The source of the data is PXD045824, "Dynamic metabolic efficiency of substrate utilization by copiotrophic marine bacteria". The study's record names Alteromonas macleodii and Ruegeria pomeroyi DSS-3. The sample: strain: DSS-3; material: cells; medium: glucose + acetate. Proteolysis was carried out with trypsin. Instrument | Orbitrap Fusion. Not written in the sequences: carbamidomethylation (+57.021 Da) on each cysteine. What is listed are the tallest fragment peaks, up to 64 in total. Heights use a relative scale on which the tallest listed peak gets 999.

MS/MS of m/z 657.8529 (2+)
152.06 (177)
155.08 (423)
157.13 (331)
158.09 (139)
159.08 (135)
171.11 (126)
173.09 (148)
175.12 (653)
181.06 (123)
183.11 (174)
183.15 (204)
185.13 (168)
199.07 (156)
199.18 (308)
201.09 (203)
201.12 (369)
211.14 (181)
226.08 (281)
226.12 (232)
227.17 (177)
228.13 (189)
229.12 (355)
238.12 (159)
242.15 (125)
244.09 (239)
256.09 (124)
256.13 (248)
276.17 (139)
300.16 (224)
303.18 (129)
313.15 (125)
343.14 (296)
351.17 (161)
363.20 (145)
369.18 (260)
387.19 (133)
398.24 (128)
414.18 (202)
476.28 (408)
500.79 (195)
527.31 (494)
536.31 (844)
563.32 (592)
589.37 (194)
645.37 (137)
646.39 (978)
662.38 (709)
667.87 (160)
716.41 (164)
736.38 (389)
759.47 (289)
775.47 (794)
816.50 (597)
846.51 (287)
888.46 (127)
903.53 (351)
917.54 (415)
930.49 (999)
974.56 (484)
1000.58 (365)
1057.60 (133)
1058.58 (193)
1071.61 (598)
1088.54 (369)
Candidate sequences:
#1 ENPGTGLGLSITR (confident)
Precursor mass error: -2.0 ppm; Share of listed intensity explained: 39%; Bond coverage: 10 of 12; Source protein: histidine kinase (SPO0163, Q5LWV8); Location: 530-542; Protein's organism: Ruegeria pomeroyi; Measured neutral mass: 1313.691 Da
Explained peaks:
- y1, 175.12
- y2, 276.17
- y4, 476.28
- y5, 589.37
- y6, 646.39
- y7, 759.47
- y8, 816.50
- y9, 917.54
- y10, 974.56
- y11, 1071.61
- y11^2, 536.31
- b2, 244.09
- y1-NH3, 158.09
- y11-H2O^2, 527.31
- b2-H2O, 226.08
- a3, 313.15
- GLG internal, 228.13
- PGT-H2O internal, 238.12
- PGT internal, 256.13
Likely also present: SGDGPGALVSLSTR (2+), giving y3 363.20, y5 563.32, y6 662.38, y7 775.47, y8 846.51, y9 903.53, y10 1000.58, y11 1057.60